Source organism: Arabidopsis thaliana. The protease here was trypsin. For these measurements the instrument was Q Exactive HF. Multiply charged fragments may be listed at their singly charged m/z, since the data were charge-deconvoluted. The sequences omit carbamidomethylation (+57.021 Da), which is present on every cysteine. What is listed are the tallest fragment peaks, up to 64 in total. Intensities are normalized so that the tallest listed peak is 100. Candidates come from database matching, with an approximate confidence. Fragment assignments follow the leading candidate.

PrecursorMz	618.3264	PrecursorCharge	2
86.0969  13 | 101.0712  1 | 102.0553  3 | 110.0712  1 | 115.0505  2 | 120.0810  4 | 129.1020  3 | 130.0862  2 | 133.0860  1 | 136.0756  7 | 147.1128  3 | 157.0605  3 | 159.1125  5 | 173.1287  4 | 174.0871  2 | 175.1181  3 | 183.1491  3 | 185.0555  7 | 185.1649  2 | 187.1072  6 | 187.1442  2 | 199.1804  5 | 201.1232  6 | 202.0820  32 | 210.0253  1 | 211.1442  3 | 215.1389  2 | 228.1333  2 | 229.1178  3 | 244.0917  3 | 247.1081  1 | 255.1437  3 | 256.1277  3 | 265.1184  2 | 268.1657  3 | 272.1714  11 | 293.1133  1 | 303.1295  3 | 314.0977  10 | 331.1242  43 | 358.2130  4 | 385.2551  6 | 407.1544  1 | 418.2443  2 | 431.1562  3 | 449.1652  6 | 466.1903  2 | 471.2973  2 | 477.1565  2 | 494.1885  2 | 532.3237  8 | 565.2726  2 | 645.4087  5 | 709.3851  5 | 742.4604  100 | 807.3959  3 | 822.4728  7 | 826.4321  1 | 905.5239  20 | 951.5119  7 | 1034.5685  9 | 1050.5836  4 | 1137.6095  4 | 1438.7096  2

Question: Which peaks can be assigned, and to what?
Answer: 175.1181 is y1 +R, 272.1714 is y2 +P, 385.2551 is y3 +I, 532.3237 is y4 +F, 645.4087 is y5 +L, 742.4604 is y6 +P, 905.5239 is y7 +Y, 1034.5685 is y8 +E, 202.0820 is b2 +SN, 331.1242 is b3 +E, 494.1885 is b4 +Y, 255.1437 is y2-NH3, 185.0555 is b2-NH3, 314.0977 is b3-NH3, 477.1565 is b4-NH3, 174.0871 is a2, 303.1295 is a3, 466.1903 is a4, 183.1491 is internal PL-CO, 211.1442 is internal PL, 244.0917 is internal NE, 265.1184 is internal EY-CO, 293.1133 is internal EY, 358.2130 is internal PLF, 407.1544 is internal NEY, 471.2973 is internal PLFI, 86.0969 is imm(L/I), 102.0553 is imm(E), 120.0810 is imm(F), 136.0756 is imm(Y)

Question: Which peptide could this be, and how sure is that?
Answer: SNEYPLFIPR
Est. probability: 99%
Competing matches: none close

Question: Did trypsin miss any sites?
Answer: It has none.

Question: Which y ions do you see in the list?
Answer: y1, y2, y3, y4, y5, y6, y7 and y8.

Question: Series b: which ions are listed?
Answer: b2, b3 and b4.